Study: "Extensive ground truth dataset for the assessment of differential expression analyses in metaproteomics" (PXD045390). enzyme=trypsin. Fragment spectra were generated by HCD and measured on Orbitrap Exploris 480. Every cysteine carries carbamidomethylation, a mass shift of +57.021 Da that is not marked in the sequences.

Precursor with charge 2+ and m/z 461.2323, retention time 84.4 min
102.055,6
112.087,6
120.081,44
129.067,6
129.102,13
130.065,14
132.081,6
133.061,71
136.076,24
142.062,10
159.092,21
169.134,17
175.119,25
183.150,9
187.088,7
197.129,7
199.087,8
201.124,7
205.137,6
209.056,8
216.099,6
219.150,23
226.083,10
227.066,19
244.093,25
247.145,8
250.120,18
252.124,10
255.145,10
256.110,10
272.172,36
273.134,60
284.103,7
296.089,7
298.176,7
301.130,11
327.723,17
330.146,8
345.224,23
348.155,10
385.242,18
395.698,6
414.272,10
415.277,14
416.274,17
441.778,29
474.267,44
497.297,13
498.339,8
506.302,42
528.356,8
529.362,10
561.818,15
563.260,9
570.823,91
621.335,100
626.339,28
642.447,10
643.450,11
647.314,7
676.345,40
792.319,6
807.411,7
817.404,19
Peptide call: NWFEGLR, probability 95%
Modifications: none
Theoretical neutral mass: 920.4505 Da
Intensity explained: 30%
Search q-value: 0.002
Residues the ladder does not order: G5-L6
Fragment ions: 175.119 [y_1]; 345.224 [y_3]; 474.267 [y_4]; 621.335 [y_5]; 807.411 [y_6]; 301.130 [b_2]; 395.698 [y_6-NH3 2+]; 284.103 [b_2-NH3]; 273.134 [a_2]; 102.055 [imm E]; 112.087 [imm R-NH3]; 120.081 [imm F]; 159.092 [imm W]